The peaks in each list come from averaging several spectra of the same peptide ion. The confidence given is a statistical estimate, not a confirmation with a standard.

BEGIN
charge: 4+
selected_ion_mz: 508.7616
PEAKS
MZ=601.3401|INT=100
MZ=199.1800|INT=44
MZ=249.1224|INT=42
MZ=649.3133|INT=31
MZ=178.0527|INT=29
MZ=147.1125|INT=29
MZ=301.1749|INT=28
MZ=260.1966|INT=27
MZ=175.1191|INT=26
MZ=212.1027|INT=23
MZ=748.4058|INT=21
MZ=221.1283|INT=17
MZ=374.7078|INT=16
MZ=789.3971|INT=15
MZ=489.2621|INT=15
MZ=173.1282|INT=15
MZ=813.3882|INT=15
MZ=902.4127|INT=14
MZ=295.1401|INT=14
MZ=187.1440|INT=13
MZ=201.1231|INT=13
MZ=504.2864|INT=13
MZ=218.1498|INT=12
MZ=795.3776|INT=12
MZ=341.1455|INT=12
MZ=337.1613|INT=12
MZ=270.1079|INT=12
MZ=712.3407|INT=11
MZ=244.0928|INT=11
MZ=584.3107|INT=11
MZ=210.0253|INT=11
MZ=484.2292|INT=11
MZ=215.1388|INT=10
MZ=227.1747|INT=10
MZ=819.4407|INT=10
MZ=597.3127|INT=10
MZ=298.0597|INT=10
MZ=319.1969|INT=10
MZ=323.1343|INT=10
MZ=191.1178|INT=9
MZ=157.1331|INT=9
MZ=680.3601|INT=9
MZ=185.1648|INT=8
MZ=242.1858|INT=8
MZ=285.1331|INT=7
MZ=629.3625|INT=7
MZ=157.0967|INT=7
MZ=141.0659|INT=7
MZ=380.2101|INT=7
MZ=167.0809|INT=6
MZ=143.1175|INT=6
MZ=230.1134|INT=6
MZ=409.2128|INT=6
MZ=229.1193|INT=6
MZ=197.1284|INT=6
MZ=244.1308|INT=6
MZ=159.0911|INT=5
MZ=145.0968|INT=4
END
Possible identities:
  AQHFIDTLEGTAFPNSKR, 99%
Calculated mass: 2031.0174 Da
Intensity explained: 39%
Cleavages seen: 11 of 17
From protein: Phosphomethylpyrimidine synthase (thiC, P30136)
Protein positions: 15-32
Organism: Escherichia coli
Identified fragments: 175.1191 = y1; 504.2864 = y4; 601.3401 = y5; 301.1749 = y5++; 748.4058 = y6; 374.7078 = y6++; 819.4407 = y7; 489.2621 = y9++; 337.1613 = b3; 484.2292 = b4; 597.3127 = b5; 712.3407 = b6; 813.3882 = b7; 244.1308 = y4-NH3++; 584.3107 = y5-NH3; 795.3776 = b7-H2O; 212.1027 = internal-GTA-H2O; 230.1134 = internal-GTA

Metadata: Sample species: Escherichia coli. Precursor fragmentation: HCD.